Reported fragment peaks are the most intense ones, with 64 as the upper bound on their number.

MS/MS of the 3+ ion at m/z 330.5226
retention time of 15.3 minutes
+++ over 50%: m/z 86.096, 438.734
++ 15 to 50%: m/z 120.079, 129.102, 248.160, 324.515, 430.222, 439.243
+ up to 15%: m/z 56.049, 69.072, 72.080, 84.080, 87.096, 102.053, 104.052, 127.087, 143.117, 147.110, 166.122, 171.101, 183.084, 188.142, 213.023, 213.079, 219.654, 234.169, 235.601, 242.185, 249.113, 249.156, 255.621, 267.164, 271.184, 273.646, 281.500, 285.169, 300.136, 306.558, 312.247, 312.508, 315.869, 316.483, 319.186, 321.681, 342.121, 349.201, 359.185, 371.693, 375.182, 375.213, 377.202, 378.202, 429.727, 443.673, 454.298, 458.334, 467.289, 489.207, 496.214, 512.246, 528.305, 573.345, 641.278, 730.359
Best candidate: IKIEEETK
How sure: fairly high, 85%
Modified residues: none
Chemical formula: C43H76N10O16
Calculated mass: 988.5441 Da
Precursor mass error: +1.9 ppm
Matched intensity: 46%
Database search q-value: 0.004
Observed mass: 988.546 Da
Order taken from the database: I3-E5, T7-K8
Assigned peaks:
- 84.08: imm. K-NH3
- 86.10: imm. L/I
- 102.05: imm. E
- 129.10: y1-H2O
- 242.19: b2
- 248.16: y2
- 324.52: parent-H2O+++
- 377.20: y3
- 429.73: y7-H2O++
- 430.22: y7-NH3++
- 438.73: y7++
- 467.29: b4-NH3
- 730.36: y6-H2O

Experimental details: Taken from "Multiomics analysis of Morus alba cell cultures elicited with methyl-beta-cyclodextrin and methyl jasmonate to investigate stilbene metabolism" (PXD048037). The sample under study is from Morus alba. Sample details: material: suspension culture cells; extract: total protein, phenol extraction, tryptic digest. Digestion: trypsin. MS2 spectra: CID, acquired on 6550 iFunnel Q-TOF LC/MS.